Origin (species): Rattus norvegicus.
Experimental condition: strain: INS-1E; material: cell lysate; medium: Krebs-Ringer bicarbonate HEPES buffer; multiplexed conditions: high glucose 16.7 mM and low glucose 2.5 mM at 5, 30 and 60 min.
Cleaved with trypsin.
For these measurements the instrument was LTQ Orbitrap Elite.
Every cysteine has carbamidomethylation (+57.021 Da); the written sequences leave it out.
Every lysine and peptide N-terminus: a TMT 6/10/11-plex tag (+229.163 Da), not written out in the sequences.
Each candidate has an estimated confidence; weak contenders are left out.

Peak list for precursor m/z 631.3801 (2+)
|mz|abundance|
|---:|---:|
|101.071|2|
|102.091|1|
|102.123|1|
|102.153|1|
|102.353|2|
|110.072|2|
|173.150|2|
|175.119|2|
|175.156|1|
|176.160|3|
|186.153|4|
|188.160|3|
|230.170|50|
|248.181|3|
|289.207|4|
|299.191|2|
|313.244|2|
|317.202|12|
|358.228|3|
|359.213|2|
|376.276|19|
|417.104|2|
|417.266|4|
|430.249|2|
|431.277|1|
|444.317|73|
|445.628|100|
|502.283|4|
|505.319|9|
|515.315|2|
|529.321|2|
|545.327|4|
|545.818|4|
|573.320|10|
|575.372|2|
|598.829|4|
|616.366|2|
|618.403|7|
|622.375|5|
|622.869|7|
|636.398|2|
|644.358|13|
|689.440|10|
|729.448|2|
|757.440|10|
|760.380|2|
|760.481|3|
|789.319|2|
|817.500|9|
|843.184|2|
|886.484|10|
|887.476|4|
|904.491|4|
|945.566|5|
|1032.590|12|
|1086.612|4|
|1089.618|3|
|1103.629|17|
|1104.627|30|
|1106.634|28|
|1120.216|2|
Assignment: SQGAALEK
Confidence: high, 99%
Modifications: only the fixed ones
Molecular formula: C49[13C]8H98N12[15N]2O17
Mass error: +1.0 ppm
Intensity explained: 38%
Bonds covered: 7 of 7
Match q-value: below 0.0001
Source protein: Malate dehydrogenase, cytoplasmic (Mdh1, O88989)
Protein positions: 111-118
Neutral mass: 1260.746 Da
Residues whose order the peaks leave open: none
Annotation: Imm-Q 101.071 | cleaved tag 230.170 | a(1) 289.207 | b(1) 317.202 | y(1) 376.276 | a(2) 417.266 | b(3) 502.283 | y(2) 505.319 | a(4) 545.327 | b(4) 573.320 | a(5) 616.366 | y(3) 618.403 | parent-H2O 2+ 622.375 | parent-NH3 2+ 622.869 | b(5) 644.358 | y(4) 689.440 | a(6) 729.448 | b(6) 757.440 | y(5) 760.481 | y(6) 817.500 | b(7) 886.484 | y(7) 945.566